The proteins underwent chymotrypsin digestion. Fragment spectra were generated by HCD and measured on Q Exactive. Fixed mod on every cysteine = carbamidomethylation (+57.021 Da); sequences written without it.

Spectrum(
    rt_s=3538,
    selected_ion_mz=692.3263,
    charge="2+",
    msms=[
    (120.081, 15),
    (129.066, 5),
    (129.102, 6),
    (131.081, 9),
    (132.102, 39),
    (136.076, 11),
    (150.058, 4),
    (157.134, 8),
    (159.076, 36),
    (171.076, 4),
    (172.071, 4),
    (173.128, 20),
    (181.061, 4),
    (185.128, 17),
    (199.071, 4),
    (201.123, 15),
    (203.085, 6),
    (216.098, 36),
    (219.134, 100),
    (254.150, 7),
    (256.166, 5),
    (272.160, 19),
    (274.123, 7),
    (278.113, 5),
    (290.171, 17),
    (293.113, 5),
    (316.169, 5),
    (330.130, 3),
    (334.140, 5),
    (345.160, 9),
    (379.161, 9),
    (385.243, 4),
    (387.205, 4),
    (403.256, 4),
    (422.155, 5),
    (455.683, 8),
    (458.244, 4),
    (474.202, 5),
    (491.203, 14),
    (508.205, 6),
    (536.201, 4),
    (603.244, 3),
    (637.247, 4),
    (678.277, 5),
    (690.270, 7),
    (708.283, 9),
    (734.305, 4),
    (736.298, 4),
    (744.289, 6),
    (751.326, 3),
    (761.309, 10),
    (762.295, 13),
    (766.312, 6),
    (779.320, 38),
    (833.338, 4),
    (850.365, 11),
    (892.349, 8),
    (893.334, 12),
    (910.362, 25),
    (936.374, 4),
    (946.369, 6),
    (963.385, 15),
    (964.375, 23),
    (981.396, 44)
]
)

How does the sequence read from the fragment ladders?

The precursor sits at m/z 692.3263 with charge 2+, so the neutral mass is 1382.638 Da.

The y-ion series, read from the C-terminus, with a start of 19.018 (water plus a proton):
y1 132.102: +113.084 = L/I
y2 219.134: +87.032 = S
y3 290.171: +71.037 = A
y4 403.256: +113.085 = L/I
What remains between the final y ion and the whole peptide (MH+)? 980.39 = an unread stretch

b ladder, read from the N-terminal end, beginning with a proton (1.007):
b2 216.098: +215.091 = perhaps N + T, or Q + S (order unknown)
b3 379.161: +163.063 = Y
b4 508.205: +129.044 = E
b5 637.247: +129.042 = E
b6 708.283: +71.036 = A
b7 779.320: +71.037 = A
b8 910.362: +131.042 = M
b9 981.396: +71.034 = A

Sequence with mass gaps: [215.091]YEEAAMALASL. L = Leu or Ile.

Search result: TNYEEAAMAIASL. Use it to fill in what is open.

The gap of 215.091 is TN, calculated 215.091.
The peptide's calculated mass is 1382.639 Da.

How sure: 99%
Ion assignments: [(131.08, "internal AS-CO"), (132.10, "y1"), (136.08, "immonium Y"), (157.13, "internal AI-CO"), (159.08, "internal AS"), (185.13, "internal AI"), (199.07, "b2-NH3"), (201.12, "y2-H2O"), (203.09, "internal AM"), (216.10, "b2"), (219.13, "y2"), (256.17, "internal AIA"), (272.16, "y3-H2O"), (274.12, "internal AAM"), (278.11, "internal NY"), (290.17, "y3"), (293.11, "internal YE"), (316.17, "internal MAI"), (330.13, "internal EEA"), (345.16, "internal AAMA"), (379.16, "b3"), (385.24, "y4-H2O"), (387.21, "internal AMAI"), (403.26, "y4"), (422.16, "internal YEE"), (508.21, "b4"), (536.20, "internal NYEE"), (637.25, "b5"), (690.27, "b6-H2O"), (708.28, "b6"), (751.33, "a7"), (761.31, "b7-H2O"), (762.30, "b7-NH3"), (779.32, "b7"), (892.35, "b8-H2O"), (893.33, "b8-NH3"), (910.36, "b8"), (963.39, "b9-H2O"), (964.38, "b9-NH3"), (981.40, "b9")]